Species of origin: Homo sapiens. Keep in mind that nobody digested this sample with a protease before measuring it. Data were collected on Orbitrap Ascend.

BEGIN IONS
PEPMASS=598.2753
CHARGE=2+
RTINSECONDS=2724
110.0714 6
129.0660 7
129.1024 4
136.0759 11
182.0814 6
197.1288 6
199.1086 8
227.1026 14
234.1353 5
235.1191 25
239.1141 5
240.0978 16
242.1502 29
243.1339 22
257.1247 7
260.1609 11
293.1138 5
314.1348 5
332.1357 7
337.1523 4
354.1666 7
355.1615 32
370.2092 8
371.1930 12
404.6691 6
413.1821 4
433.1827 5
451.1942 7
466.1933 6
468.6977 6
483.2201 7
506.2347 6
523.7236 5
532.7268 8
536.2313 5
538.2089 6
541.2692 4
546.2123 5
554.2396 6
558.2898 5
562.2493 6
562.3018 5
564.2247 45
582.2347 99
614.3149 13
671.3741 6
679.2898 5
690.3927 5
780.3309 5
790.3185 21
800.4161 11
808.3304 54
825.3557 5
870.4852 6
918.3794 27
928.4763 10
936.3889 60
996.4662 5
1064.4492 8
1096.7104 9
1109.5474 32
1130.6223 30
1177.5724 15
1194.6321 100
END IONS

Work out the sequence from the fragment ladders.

A neutral mass of 1194.536 Da follows from the precursor at m/z 598.2753 with charge 2+.

The b ions, taken from the N-terminus, build up from a proton (1.007):
b2 235.1191: +234.1118 = a gap, perhaps A + Y, or F + S, or H + P
b4 451.1942: +216.0751 = a gap, perhaps C + L/I, or D + T, or E + S
b5 582.2347: +131.0405 = M
b6 679.2898: +97.0551 = P
b7 808.3304: +129.0406 = E
b8 936.3889: +128.0585 = Q
b9 1064.4492: +128.0603 = Q
Beyond the last b ion, up to the whole peptide (MH+, less water): 113.08 = L/I

Result: [gap 234.1118][gap 216.0751]MPEQQL, incomplete where a mass is shown. I and L are not distinguished.

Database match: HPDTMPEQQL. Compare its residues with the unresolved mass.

- HP: calculated 234.112, observed 234.1118
- DT: calculated 216.075, observed 216.0751
Total: 1194.534 Da calculated, 1194.536 Da from the precursor.

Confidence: 0.99
Matched peaks:
y2 260.1609
y5 614.3149
b2 235.1191
b4 451.1942
b5 582.2347
b6 679.2898
b7 808.3304
b7²⁺ 404.6691
b8 936.3889
b8²⁺ 468.6977
b9 1064.4492
b9²⁺ 532.7268
y2-H2O 242.1502
y2-NH3 243.1339
y3-H2O 370.2092
y3-NH3 371.1930
b3-H2O 332.1357
b4-H2O 433.1827
b5-H2O 564.2247
b7-H2O 790.3185
b8-H2O 918.3794
b9-H2O²⁺ 523.7236
a5 554.2396
a7 780.3309
int. PE-CO 199.1086
int. PE 227.1026
int. QQ 257.1247
int. PDT 314.1348
int. PEQ-H2O 337.1523
int. PEQ 355.1615
int. PEQQ 483.2201
imm. H 110.0714